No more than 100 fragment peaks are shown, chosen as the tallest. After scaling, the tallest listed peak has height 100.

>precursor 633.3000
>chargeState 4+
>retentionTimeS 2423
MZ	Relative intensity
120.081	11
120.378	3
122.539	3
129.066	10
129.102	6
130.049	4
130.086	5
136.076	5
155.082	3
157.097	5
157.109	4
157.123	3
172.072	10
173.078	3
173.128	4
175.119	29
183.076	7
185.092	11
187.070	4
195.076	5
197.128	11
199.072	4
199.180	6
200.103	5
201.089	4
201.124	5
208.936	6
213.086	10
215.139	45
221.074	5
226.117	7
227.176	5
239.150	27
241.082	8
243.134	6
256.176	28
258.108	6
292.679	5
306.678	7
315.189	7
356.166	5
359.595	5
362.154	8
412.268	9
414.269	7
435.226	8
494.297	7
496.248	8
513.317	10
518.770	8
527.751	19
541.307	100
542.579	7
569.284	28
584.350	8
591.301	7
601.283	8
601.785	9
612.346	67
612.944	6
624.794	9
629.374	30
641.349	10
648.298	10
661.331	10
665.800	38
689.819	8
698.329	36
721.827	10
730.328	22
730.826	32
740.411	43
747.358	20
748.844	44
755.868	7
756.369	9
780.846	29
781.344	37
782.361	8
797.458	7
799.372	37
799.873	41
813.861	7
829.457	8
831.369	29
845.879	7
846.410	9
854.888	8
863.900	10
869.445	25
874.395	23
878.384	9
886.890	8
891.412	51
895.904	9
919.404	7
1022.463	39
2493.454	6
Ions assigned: 175.12 -> y1, 527.75 -> y7^2, 601.28 -> y8^2, 665.80 -> y9^2, 730.33 -> y10^2, 780.85 -> y11^2, 831.37 -> y12^2, 895.90 -> y13^2, 256.18 -> b2, 412.27 -> b4, 541.31 -> b5, 612.35 -> b6, 306.68 -> b6^2, 740.41 -> b7, 869.45 -> b8, 435.23 -> b8^2, 157.11 -> y1-H2O, 591.30 -> y4-CH4SO, 569.28 -> y8-CH4SO^2, 698.33 -> y10-CH4SO^2, 748.84 -> y11-CH4SO^2, 799.37 -> y12-CH4SO^2, 886.89 -> y13-H2O^2, 239.15 -> b2-NH3, 120.08 -> b2-NH3^2, 513.32 -> a5, 584.35 -> a6, 258.11 -> int(GEA), 601.79 -> y8^2 iso1, 730.83 -> y10^2 iso1, 781.34 -> y11^2 iso1, 799.87 -> y12-CH4SO^2 iso1
Candidate: VRVGEAQETTEEFNREM(ox)FWR 99%
Mods: oxidation on M17
Chemical formula: C109H164N32O36S
Precursor neutral mass: 2529.171 Da
Stretches of unproven order: V1-R2, V3-G4, N14-W19

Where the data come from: The sample under study is from Homo sapiens. Proteins were proteolysed with trypsin. Fragmentation was carried out by HCD.